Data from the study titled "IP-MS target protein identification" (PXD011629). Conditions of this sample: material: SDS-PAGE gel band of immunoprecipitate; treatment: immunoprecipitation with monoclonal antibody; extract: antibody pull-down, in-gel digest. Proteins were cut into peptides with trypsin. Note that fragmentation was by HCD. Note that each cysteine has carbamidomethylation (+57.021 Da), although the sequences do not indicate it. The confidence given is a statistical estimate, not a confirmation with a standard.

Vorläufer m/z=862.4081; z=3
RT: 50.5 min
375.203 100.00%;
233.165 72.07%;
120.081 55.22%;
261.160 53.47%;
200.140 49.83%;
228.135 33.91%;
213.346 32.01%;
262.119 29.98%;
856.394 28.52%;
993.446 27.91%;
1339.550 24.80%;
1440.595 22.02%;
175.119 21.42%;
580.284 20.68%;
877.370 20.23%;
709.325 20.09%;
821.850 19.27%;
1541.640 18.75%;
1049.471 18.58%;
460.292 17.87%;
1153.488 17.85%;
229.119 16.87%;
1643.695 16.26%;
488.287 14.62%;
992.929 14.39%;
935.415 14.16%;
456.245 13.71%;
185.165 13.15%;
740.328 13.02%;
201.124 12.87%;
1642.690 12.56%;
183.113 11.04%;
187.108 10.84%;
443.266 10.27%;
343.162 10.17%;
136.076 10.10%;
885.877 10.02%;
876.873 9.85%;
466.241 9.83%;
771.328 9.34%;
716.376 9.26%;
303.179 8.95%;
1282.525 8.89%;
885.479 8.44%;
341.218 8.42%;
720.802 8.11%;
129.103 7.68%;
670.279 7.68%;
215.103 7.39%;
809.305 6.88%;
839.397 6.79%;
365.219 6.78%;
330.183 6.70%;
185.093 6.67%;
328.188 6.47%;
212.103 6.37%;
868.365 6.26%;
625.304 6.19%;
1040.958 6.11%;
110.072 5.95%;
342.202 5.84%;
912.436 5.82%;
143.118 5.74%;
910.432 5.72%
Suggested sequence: LFNILDVQTTTGECHFENYQR
Confidence: very strong
Runners-up: none
Chemical formula: C113H169N31O37S | Calculated mass: 2584.2016 Da | Precursor error: +0.3 ppm | Bond coverage: 19 of 20 | Species: Homo sapiens | Neutral mass: 2584.202 Da | Stretches of unproven order: L1-F2
Ions assigned: 110.07 [immonium H]; 120.08 [immonium F]; 136.08 [immonium Y]; 175.12 [y1]; 187.11 [int DV-CO]; 200.14 [int NI-CO]; 201.12 [int LD-CO]; 215.10 [int DV]; 228.14 [int NI]; 229.12 [int LD]; 233.17 [a2]; 261.16 [b2]; 262.12 [int FN]; 303.18 [y2]; 328.19 [int LDV]; 341.22 [int NIL]; 342.20 [int ILD]; 343.16 [int DVQ]; 375.20 [b3]; 456.25 [int NILD]; 460.29 [a4]; 466.24 [y3]; 488.29 [b4]; 580.28 [y4]; 670.28 [y10^2]; 709.33 [y5]; 720.80 [y11^2]; 771.33 [y12^2]; 821.85 [y13^2]; 856.39 [y6]; 876.87 [y14-H2O^2]; 877.37 [y14-NH3^2]; 885.88 [y14^2]; 935.42 [y15^2]; 992.93 [y16^2]; 993.45 [y7]; 1040.96 [y17-NH3^2]; 1049.47 [y17^2]; 1153.49 [y8]; 1282.53 [y9]; 1339.55 [y10]; 1440.60 [y11]; 1541.64 [y12]; 1642.69 [y13]; 1643.70 [y13+i]